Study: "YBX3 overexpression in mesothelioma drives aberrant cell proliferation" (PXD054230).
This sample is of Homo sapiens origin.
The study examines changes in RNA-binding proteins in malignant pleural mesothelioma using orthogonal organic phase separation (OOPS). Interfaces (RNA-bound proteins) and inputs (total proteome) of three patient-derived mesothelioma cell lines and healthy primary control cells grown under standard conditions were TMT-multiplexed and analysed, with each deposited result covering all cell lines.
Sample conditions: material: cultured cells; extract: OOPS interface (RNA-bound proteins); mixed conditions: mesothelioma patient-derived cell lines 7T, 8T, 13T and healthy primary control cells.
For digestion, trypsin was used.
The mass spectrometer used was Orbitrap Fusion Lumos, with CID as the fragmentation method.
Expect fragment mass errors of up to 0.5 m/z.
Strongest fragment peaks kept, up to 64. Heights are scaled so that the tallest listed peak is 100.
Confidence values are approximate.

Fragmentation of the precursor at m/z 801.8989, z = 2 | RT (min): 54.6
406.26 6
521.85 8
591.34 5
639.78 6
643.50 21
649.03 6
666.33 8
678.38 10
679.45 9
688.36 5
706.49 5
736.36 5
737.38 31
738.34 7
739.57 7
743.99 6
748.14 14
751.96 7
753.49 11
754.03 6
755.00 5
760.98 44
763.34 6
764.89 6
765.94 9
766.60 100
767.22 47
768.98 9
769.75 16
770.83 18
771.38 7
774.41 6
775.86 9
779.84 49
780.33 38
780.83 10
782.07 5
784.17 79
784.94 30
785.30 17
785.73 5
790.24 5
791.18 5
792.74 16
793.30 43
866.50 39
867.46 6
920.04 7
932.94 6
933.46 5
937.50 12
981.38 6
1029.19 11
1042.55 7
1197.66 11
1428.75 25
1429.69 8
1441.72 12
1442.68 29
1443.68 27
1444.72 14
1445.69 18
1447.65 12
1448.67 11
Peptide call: [+304.2071]-TSEDTVGTFADR (0.99)
PTMs: a TMTpro tag on the N-terminus
Calculated mass: 1601.7858 Da
Mass error: -1.6 ppm
Backbone bonds with an ion: 5 of 11
Protein match: Protein Shroom2 (SHROOM2, Q13796)
Measured neutral mass: 1601.783 Da
Stretches of unproven order: S2-E3, T5-V6, G7-D11
Matched peaks:
406.26 b1
591.34 y5-H2O
666.33 y6
737.38 b4
738.34 b4 isotope
793.30 precursor-H2O++
866.50 y8
867.46 y8 isotope
937.50 b6
981.38 y9
1197.66 y11
1428.75 b11
1429.69 b11 isotope